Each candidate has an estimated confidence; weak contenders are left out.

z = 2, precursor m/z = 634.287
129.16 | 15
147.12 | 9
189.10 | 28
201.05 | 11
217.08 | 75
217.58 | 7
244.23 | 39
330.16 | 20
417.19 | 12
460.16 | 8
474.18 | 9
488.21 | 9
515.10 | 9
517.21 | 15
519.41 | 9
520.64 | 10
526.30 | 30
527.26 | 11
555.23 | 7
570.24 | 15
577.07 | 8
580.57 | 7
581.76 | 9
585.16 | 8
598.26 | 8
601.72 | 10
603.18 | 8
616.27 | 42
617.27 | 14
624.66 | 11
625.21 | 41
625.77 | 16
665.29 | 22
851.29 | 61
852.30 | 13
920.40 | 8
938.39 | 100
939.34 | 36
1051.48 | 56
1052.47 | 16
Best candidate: SELSGESNTSEK
Match confidence: 99%
Modified residues: none
Molecular formula: C49H82N14O25
Explained intensity: 70%
Backbone bonds with an ion: 6 of 11
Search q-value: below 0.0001
Organism: Mus musculus
Observed mass: 1266.559 Da
Fragment ions: y1 (147.12), y6 (665.29), y8 (851.29), y9 (938.39), y10 (1051.48), y10²⁺ (526.30), b2 (217.08), b3 (330.16), b4 (417.19), b5 (474.18), b6 (603.18), y1-H2O (129.16), y9-H2O (920.40), y10-H2O²⁺ (517.21), y11-H2O²⁺ (581.76), b6-H2O (585.16), a2 (189.10), parent-H2O²⁺ (625.21), y8+i (852.30), y9+i (939.34), y10+i (1052.47)

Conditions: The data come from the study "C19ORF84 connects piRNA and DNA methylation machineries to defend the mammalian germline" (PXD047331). The sample is from Mus musculus. Peptides were generated by digestion with trypsin. Instrument: Orbitrap Fusion Lumos (fragmentation by HCD). Fragments were measured at unit resolution, so match them within 0.5 m/z.